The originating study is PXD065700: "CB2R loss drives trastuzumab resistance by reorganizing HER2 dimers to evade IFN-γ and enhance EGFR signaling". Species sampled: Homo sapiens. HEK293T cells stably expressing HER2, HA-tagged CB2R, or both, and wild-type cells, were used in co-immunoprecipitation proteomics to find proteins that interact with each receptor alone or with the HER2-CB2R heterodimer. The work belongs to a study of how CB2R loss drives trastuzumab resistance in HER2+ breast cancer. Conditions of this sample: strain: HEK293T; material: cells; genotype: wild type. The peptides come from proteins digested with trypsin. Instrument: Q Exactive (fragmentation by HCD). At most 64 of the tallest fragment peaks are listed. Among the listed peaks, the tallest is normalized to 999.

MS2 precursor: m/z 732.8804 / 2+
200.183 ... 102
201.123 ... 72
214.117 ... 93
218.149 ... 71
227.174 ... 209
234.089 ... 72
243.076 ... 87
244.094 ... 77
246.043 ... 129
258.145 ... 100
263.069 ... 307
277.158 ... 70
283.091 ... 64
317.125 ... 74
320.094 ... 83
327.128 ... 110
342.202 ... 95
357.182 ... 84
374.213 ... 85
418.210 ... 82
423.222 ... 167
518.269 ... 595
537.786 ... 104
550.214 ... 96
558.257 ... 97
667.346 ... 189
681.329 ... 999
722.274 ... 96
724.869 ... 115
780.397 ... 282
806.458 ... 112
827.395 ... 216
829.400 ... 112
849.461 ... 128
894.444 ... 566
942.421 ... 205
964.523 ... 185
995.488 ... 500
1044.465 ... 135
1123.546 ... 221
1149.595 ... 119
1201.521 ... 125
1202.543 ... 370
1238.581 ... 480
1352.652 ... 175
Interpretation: ILDQTNVYGSAQR
Certainty: high, 99%
Also possible: nothing close
Calculated mass: 1463.7369 Da | Precursor error: +6.4 ppm | Backbone bonds with an ion: 8 of 12 | Source protein: Heterogeneous nuclear ribonucleoprotein U-like protein 1 (HNRNPUL1, Q9BUJ2) | Protein's organism: Homo sapiens | Precursor neutral mass: 1463.746 Da
Peak identities:
ion	m/z
internal NV	214.12
b2	227.17
internal DQ	244.09
b3	342.20
y3	374.21
y5	518.27
b6-H2O	667.35
y6	681.33
y7	780.40
y8	894.44
y9	995.49
y10	1123.55
y11	1238.58